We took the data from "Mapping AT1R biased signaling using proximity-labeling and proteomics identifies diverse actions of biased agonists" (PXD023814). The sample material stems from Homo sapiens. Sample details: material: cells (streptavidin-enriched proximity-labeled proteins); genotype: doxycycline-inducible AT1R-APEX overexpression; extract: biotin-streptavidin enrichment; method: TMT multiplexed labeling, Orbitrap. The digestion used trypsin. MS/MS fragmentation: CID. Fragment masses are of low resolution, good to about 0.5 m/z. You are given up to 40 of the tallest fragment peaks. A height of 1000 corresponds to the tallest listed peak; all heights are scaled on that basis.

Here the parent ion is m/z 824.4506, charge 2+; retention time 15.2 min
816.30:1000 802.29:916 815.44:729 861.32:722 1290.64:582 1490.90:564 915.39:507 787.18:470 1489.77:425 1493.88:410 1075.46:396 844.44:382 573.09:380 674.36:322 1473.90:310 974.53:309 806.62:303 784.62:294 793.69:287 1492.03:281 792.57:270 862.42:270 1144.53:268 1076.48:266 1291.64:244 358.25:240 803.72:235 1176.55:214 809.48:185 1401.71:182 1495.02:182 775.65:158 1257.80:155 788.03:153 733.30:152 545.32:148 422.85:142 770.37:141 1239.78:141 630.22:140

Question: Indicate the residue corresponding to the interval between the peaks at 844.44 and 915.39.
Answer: The separation is 70.95, consistent with alanine (A) at residue mass 71.04.

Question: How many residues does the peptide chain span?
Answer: Peptide length = 13 residues.

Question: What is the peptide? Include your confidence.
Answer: [TMT6plex]-QNTTLGATQLSER (99%)

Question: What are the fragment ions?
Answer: 358.25 [b1], 545.32 [a3], 573.09 [b3], 674.36 [b4], 733.30 [y6], 770.37 [b5-NH3], 787.18 [b5], 788.03 [b5 iso1], 815.44 [prec-H2O^2], 844.44 [b6], 861.32 [y8], 862.42 [y8 iso1], 915.39 [b7], 974.53 [y9], 1075.46 [y10], 1076.48 [y10 iso1], 1144.53 [b9], 1176.55 [y11], 1239.78 [b10-H2O], 1257.80 [b10], 1290.64 [y12], 1291.64 [y12 iso1], 1473.90 [b12]

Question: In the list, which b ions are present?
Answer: b1, b3, b4, b5, b6, b7, b9, b10 and b12.

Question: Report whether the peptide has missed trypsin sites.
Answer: Count: 0.

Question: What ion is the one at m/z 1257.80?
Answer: The ion observed at m/z 1257.80 is b10. It represents the first 10 residues (QNTTLGATQL), charge 1+.